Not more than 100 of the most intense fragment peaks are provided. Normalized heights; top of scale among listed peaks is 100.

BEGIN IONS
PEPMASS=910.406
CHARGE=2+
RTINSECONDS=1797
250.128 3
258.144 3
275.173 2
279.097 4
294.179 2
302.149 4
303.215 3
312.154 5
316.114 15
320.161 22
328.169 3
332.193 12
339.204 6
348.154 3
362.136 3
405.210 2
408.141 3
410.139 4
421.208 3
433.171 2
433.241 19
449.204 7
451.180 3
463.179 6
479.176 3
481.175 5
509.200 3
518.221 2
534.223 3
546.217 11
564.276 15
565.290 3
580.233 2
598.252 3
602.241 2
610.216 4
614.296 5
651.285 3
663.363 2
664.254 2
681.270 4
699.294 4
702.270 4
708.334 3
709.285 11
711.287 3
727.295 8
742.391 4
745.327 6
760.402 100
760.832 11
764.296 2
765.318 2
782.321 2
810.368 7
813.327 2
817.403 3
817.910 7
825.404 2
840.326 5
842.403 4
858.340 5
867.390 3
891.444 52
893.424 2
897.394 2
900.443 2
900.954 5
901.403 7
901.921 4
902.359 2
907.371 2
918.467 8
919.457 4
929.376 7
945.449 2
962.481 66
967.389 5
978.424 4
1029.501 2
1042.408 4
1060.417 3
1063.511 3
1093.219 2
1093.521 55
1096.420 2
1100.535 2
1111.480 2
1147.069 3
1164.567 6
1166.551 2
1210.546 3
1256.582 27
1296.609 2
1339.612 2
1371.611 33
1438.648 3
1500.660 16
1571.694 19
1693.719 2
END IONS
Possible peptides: {"TFAEDYMAMPVMTGQK": 0.99}
Chemical formula: C79H122N18O25S3
Calculated mass: 1818.7991 Da
Bonds covered: 11 of 15
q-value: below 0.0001
Protein: Proline--tRNA ligase (proS, Q1CXV1)
Location: 188-203
Species: Myxococcus xanthus
Order not fixed by the main ion series: T1-F2, P10-M12, Q15-K16
Fragment ions:
258.144 y2-NH3
275.173 y2
279.097 internal-DY
302.149 b3-H2O
316.114 internal-AED
320.161 b3
328.169 internal-MPV
332.193 y3
348.154 internal-FAE
408.141 internal-EDY
410.139 internal-DYM
421.208 a4
433.241 y4
449.204 b4
479.176 internal-AEDY
481.175 internal-DYMA
546.217 b5-H2O
614.296 internal-PVMTGQ
709.285 b6-H2O
727.295 b6
742.391 y7-H2O
760.402 y7
840.326 b7-H2O
858.340 b7
891.444 y8
901.403 prec-H2O(2+)
929.376 b8
945.449 y9-NH3
962.481 y9
1042.408 b9-H2O
1060.417 b9
1093.521 y10
1256.582 y11
1371.611 y12
1500.660 y13
1571.694 y14

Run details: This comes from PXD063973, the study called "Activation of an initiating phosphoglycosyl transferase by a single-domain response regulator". The analysed material came from Myxococcus xanthus DK 1622. Protease for the digest: trypsin. Recorded with HCD fragmentation (instrument: Orbitrap Exploris 480).